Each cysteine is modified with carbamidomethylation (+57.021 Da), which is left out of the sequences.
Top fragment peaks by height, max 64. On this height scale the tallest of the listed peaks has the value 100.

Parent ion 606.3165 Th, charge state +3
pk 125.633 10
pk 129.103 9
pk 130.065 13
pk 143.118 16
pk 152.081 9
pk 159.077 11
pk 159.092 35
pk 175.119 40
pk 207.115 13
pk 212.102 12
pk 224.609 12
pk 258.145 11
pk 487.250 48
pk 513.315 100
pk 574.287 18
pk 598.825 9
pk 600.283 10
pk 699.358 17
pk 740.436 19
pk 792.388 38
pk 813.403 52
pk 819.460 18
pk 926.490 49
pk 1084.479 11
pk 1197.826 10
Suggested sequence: FAHPFVNLVAFSPNEK
Match confidence: 90%
Cleavages seen: 7 of 15
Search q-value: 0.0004
Organism: Sordaria macrospora
Stretches of unproven order: F1-F5, A10-F11, P13-K16
Marked peaks:
- y4, 487.250
- y5, 574.287
- y7, 792.388
- b5, 600.283
- b6, 699.358
- b7, 813.403
- b8, 926.490
- y1-18, 129.103
- y2-18, 258.145
- int PN, 212.102

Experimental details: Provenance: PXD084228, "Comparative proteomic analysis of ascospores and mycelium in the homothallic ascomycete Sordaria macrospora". Source species: Sordaria macrospora. Recorded for this sample: genotype: wild type; medium: SWG medium. Proteins were cut into peptides with trypsin. Instrument used: Q Exactive HF. Fragmentation used: HCD.